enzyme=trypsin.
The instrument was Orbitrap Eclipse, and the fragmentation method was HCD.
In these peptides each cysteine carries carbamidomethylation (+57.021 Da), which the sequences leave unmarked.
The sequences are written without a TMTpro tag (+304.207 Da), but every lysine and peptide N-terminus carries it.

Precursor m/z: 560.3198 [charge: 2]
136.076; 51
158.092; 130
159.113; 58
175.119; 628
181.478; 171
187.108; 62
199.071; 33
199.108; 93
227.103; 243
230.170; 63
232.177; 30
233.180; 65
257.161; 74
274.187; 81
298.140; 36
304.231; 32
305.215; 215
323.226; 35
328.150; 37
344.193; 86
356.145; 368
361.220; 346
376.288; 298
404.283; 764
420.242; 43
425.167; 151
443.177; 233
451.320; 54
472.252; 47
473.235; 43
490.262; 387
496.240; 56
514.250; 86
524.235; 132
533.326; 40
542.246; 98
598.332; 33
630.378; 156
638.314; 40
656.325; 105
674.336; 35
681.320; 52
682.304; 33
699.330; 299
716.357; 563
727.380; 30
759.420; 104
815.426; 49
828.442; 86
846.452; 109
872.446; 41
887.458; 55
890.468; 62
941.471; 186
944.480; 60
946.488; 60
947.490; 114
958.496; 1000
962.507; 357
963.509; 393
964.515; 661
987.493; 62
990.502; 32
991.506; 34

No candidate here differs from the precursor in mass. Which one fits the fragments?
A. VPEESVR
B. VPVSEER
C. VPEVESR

Best fit: A
Matches (b and y ions) = 9 for A, 3 for B and 5 for C.

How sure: secure, 98%
Matched peaks: y(1) (175.119), y(2) (274.187), y(3) (361.220), y(4) (490.262), y(6) (716.357), b(1) (404.283), b(3) (630.378), b(4) (759.420), b(5) (846.452), y(1)-NH3 (158.092), y(2)-NH3 (257.161), y(3)-NH3 (344.193), y(4)-H2O (472.252), y(4)-NH3 (473.235), y(6)-NH3 (699.330), b(5)-H2O (828.442), a(1) (376.288), internal SV-CO (159.113), internal SV (187.108), internal PE-CO (199.108), internal PE (227.103), internal PEE (356.145), internal PEES (443.177), internal PEESV (542.246), cleaved tag (305.215)